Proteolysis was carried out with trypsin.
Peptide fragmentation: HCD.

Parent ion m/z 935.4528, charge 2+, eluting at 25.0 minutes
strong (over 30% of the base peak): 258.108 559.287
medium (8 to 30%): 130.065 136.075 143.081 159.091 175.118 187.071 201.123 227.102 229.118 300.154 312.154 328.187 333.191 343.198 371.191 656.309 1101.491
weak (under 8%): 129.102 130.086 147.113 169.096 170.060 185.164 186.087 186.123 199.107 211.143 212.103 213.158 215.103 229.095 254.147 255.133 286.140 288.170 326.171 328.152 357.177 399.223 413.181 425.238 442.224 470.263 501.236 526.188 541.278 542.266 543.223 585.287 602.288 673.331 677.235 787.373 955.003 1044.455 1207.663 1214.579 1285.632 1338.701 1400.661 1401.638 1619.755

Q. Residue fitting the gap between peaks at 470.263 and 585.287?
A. A gap of 115.024 fits aspartate (D), residue mass 115.027.

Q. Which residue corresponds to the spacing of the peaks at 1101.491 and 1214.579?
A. The separation is 113.088, consistent with leucine or isoleucine (L/I) at residue mass 113.084.

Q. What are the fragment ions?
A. 147.113 = y1; 333.191 = y2; 559.287 = y4; 673.331 = y5; 787.373 = y6; 1101.491 = y9; 1214.579 = y10; 143.081 = b2; 258.108 = b3; 371.191 = b4; 470.263 = b5; 585.287 = b6; 129.102 = y1-H2O; 130.086 = y1-NH3; 541.278 = y4-H2O; 542.266 = y4-NH3; 656.309 = y5-NH3; 343.198 = a4; 185.164 = int. LV-CO; 186.087 = int. GQ; 187.071 = int. AD; 199.107 = int. PE-CO; 201.123 = int. DL-CO; 212.103 = int. NP; 213.158 = int. LV; 215.103 = int. VD; 227.102 = int. PE; 229.095 = int. NN; 229.118 = int. DL; 286.140 = int. VDA; 300.154 = int. ADL; 328.187 = int. DLV; 357.177 = int. DALG; 399.223 = int. ADLV; 413.181 = int. PEW; 159.091 = imm. W

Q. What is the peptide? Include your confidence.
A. AADLVDALGQENNPEWK, 99%

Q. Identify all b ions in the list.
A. b2, b3, b4, b5 and b6.

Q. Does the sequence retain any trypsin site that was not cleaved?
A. None.